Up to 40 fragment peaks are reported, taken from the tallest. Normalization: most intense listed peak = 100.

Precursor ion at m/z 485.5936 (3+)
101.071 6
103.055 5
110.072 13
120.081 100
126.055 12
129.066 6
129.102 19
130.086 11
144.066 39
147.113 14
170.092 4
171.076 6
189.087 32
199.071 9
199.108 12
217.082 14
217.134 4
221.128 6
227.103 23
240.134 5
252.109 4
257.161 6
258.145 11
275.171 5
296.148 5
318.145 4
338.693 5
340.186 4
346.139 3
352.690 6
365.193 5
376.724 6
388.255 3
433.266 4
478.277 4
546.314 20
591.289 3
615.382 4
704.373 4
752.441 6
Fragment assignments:
147.113	y1
275.171	y2
388.255	y3
615.382	y5
752.441	y6
376.724	y6++
433.266	y7++
546.314	y9++
217.082	b2
129.102	y1-H2O
130.086	y1-NH3
257.161	y2-H2O
258.145	y2-NH3
199.071	b2-H2O
346.139	b3-H2O
189.087	a2
199.108	internal-PE-CO
227.103	internal-PE
252.109	internal-HN
340.186	internal-PEI
365.193	internal-IHN
478.277	internal-IHNL
591.289	internal-PEIHN
704.373	internal-PEIHNL
101.071	immonium Q
110.072	immonium H
120.081	immonium F
Candidate: DTFPEIHNLLQK
Match confidence: 0.99
Mass error: +1.7 ppm
Intensity explained: 76%
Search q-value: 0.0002
Precursor neutral mass: 1453.759 Da
Order not fixed by the main ion series: D1-T2, P4-E5, N8-L9

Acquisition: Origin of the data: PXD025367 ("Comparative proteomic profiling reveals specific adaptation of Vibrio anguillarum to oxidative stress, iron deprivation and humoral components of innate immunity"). Conditions of this sample: organism: Vibrio anguillarum. Peptides were produced with trypsin as the protease. How were the spectra acquired? On Q Exactive, using HCD.